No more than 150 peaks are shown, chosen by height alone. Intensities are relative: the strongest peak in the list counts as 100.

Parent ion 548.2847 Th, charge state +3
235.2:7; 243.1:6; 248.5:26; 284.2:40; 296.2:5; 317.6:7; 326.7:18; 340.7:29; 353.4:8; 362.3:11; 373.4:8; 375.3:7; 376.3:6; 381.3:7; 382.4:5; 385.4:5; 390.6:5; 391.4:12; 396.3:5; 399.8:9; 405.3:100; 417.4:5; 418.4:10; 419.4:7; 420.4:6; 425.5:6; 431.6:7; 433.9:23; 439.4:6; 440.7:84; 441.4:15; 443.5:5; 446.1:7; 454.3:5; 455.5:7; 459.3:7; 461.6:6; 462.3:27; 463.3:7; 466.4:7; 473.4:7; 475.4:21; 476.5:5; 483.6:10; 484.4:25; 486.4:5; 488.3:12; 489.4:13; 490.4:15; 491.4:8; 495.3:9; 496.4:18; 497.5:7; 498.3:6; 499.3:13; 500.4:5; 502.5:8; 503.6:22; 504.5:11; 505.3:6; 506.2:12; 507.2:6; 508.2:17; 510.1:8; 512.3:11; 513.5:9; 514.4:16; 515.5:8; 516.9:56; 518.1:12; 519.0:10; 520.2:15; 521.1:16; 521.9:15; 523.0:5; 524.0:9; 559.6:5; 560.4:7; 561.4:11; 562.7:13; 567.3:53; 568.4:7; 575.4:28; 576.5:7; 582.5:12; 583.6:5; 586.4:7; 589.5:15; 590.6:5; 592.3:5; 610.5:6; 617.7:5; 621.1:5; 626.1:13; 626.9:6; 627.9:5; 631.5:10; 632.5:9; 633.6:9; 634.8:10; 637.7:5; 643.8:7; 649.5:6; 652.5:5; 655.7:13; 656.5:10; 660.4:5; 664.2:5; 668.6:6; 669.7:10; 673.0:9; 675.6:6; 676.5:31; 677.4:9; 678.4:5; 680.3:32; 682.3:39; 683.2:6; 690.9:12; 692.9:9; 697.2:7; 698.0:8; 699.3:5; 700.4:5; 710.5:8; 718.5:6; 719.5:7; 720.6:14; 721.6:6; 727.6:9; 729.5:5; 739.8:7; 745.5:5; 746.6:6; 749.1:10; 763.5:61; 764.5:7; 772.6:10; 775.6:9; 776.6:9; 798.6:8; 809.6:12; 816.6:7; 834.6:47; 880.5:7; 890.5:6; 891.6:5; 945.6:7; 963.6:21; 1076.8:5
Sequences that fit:
1) RSHDALEASTLSVEK: 99%
Mods: none
Monoisotopic mass: 1641.8322 Da
Cleavages seen: 10 of 14
Ions assigned:
405.3 → b7^2
440.7 → b8^2
763.5 → y7
567.3 → b5
834.6 → y8
284.2 → b5^2
680.3 → b6
676.5 → y6
575.4 → y5
462.3 → y4
484.4 → b9^2
963.6 → y9
496.4 → b4 or y14^3
809.6 → b7
749.1 → b14^2
634.8 → b12^2
677.4 → y6 M+1
375.3 → y3
381.3 → b3
880.5 → b8
463.3 → y4 M+1
568.4 → b5 M+1
576.5 → y5 M+1
764.5 → y7 M+1

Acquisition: The proteins underwent trypsin digestion. Expect fragment mass errors of up to 0.5 m/z.